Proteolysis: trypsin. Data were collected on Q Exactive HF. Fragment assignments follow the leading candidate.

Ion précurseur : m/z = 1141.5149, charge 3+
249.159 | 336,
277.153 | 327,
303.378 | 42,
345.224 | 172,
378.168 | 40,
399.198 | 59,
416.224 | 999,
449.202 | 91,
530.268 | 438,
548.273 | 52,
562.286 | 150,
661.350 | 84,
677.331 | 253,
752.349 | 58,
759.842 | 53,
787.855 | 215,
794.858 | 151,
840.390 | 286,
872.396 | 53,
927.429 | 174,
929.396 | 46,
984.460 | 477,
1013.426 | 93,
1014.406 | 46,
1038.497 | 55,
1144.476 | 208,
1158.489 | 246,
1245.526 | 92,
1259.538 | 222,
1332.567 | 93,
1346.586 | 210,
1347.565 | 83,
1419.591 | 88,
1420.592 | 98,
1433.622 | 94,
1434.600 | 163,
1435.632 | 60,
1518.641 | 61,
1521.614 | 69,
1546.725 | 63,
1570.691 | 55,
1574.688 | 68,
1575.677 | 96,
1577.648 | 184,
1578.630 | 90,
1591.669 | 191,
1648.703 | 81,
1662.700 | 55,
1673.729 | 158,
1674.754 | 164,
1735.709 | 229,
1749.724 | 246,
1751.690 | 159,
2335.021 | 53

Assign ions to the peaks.
416.224 → y4
530.268 → y5 +N
677.331 → y6 +F
840.390 → y7 +Y
927.429 → y8 +S
984.460 → y9 +G
1158.489 → y10 +C(pam)
1259.538 → y11 +T
1346.586 → y12 +S
1433.622 → y13 +S
1591.669 → y15 +GT
1662.700 → y16 +A
1749.724 → y17 +S
277.153 → b2 +IY
562.286 → b5 +VDA
661.350 → b6 +V
752.349 → b13++
1574.688 → b14 +A
787.855 → b14++
399.198 → y4-NH3
872.396 → b16-NH3++
249.159 → a2
449.202 → YVDA internal

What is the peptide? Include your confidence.
- IYVDAVINHM(ox)C(cam)GNAVSAGTSSTC(pam)GSYFNPGSR, fairly high, 90%